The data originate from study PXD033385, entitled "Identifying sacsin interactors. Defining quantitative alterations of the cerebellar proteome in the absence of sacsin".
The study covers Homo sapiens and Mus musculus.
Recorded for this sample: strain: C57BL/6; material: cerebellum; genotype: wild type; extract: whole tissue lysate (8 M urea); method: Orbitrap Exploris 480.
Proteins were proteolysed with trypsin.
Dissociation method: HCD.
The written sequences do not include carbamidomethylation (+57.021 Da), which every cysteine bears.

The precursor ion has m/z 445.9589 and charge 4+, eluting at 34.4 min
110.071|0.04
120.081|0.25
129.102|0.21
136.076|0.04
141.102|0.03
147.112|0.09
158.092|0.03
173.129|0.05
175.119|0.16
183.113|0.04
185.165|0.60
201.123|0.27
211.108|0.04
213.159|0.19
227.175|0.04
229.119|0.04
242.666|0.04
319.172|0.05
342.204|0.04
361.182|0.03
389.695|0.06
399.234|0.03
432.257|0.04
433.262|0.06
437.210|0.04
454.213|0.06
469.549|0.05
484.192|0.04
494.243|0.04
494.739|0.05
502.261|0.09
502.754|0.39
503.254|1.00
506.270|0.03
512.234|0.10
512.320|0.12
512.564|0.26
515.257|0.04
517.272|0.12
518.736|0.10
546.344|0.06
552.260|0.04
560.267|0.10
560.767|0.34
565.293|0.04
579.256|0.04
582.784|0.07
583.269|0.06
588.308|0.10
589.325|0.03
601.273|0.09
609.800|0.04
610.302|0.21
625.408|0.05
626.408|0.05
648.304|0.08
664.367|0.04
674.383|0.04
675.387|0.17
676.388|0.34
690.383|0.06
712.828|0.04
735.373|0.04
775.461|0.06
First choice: DLQEMKEEGRQMMR
Assignment confidence: 90%
Close rivals: -
PTMs: none
Theoretical neutral mass: 1779.8066 Da
Mass error: -0.1 ppm
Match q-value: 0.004
From protein: Solute carrier family 2, facilitated glucose transporter member 1 (Slc2a1, P17809)
Species: Mus musculus
Measured neutral mass: 1779.806 Da
Residues the ladder does not order: D1-L2, R10-M13
Assignments: 201.123 a2; 175.119 y1; 518.736 y8(2+); 648.304 y10(2+); 582.784 y9(2+); 389.695 y6(2+); 454.213 y7(2+); 229.119 b2; 712.828 y11(2+); 211.108 b2-H2O; 361.182 y5(2+); 158.092 y1-NH3